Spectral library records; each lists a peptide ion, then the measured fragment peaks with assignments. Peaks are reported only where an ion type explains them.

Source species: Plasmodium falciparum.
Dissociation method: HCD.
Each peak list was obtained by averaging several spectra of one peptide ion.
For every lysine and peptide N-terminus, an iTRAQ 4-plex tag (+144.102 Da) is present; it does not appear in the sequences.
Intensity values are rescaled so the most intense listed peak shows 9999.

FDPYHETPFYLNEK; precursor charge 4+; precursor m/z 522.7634
102.055 534 imm. E;
110.072 2125 imm. H;
136.076 9999 imm. Y;
145.109 1391 tag ion;
199.109 528 int TP;
217.135 1815 int PF-CO;
228.136 383 int LN;
245.130 989 int PF;
291.217 7577 y1;
402.252 1394 y2-H2O;
402.696 1224 b5++;
407.207 2081 b2;
408.216 341 b2 M+1;
420.260 1918 y2;
467.218 2309 b6++;
508.736 1720 b7-H2O++;
517.277 2389 y3-NH3;
517.742 4636 b7++;
534.304 4167 y3;
557.263 384 b8-H2O++;
566.269 1235 b8++;
628.276 398 int PYHET;
630.362 886 y4-NH3;
639.804 1373 b9++;
647.389 756 y4;
667.325 1362 b4;
804.384 493 b5;
933.427 584 b6;
1016.466 395 b7-H2O;
1034.476 618 b7
Conf.: 99%

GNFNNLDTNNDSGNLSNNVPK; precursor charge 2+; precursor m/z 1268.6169
145.109 1011 tag ion;
184.072 221 int SN-H2O;
201.099 279 int NN-CO;
202.083 202 int SN;
214.119 159 int NV;
228.135 502 int NL;
229.094 732 int NN;
230.079 310 int ND;
291.216 2966 y1;
316.174 801 b2;
343.162 173 int NLD;
370.259 226 y2-H2O;
388.270 9999 y2;
435.249 1132 a3;
463.244 856 b3;
487.341 163 y3;
549.292 181 a4;
577.289 1622 b4;
601.381 195 y4;
663.336 164 a5;
691.333 1909 b5;
715.423 208 y5;
802.457 199 y6;
804.420 1326 b6;
902.416 629 b7-NH3;
919.445 1531 b7;
1020.492 257 b8
Conf.: 99%

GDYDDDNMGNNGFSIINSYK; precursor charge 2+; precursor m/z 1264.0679
136.073 1161 imm. Y;
145.106 2137 tag ion;
174.132 988 a1;
202.127 1250 b1;
291.210 9999 y1;
317.152 8334 b2;
452.219 2174 a3;
454.271 5493 y2;
480.214 3108 b3;
541.302 6044 y3;
595.240 8202 b4;
638.322 1379 y4-NH3;
655.344 7280 y4;
710.265 6113 b5;
768.427 4572 y5;
807.277 913 b6-H2O;
825.292 6948 b6;
881.507 1078 y6;
911.342 821 a7;
921.317 755 b7-H2O;
922.312 1058 b7-NH3;
939.333 6103 b7;
968.545 1662 y7;
1042.371 590 a8;
1070.374 1914 b8;
1115.613 539 y8;
1127.392 1092 b9;
1172.630 3059 y9;
1224.417 642 b10-NH3;
1241.436 1322 b10
Conf.: 99%

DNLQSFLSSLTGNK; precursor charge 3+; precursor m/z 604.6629
145.109 1142 tag ion;
173.129 913 int LS-CO;
200.140 504 int NL-CO;
201.124 862 int LS;
215.140 689 int LT;
228.135 499 int NL;
291.215 4411 y1;
373.221 733 y6-H2O++;
374.180 923 b2;
405.258 2131 y2;
445.254 476 y3-NH3;
459.269 1103 a3;
462.280 7319 y3;
473.284 520 y8-H2O++;
487.264 2676 b3;
545.318 615 y4-H2O;
563.328 9999 y4;
615.323 4253 b4;
658.407 594 y5-H2O;
676.413 1625 y5;
684.345 5097 b5-H2O;
702.355 5039 b5;
745.436 696 y6-H2O;
763.445 1694 y6;
821.429 868 a6;
831.414 3642 b6-H2O;
832.471 1686 y7-H2O;
849.424 5053 b6;
850.476 2634 y7;
962.508 1675 b7;
1031.530 716 b8-H2O;
1118.563 1246 b9-H2O
Conf.: 99%

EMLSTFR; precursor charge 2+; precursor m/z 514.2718
145.108 2580 tag ion;
158.092 1759 y1-NH3;
175.119 4608 y1;
217.136 326 int ML-CO;
221.129 619 int TF-CO;
245.131 254 int ML;
246.157 2447 a1;
249.123 378 int TF;
274.152 3461 b1;
305.161 1817 y2-NH3;
322.187 632 y2;
377.199 368 a2;
405.193 3433 b2;
406.209 574 y3-NH3;
423.236 840 y3;
490.282 1197 a3;
492.256 1042 y4-H2O;
493.237 724 y4-NH3;
505.267 1857 p-H2O++;
510.267 4214 y4;
518.277 3208 b3;
587.298 2258 b4-H2O;
605.305 1037 b4;
606.317 452 b4 M+1;
623.352 4470 y5;
678.364 210 a5;
688.346 1649 b5-H2O;
706.357 606 b5;
736.382 425 y6-H2O;
737.367 378 y6-NH3;
754.392 9999 y6;
835.416 365 b6-H2O;
853.428 220 b6
Conf.: 99%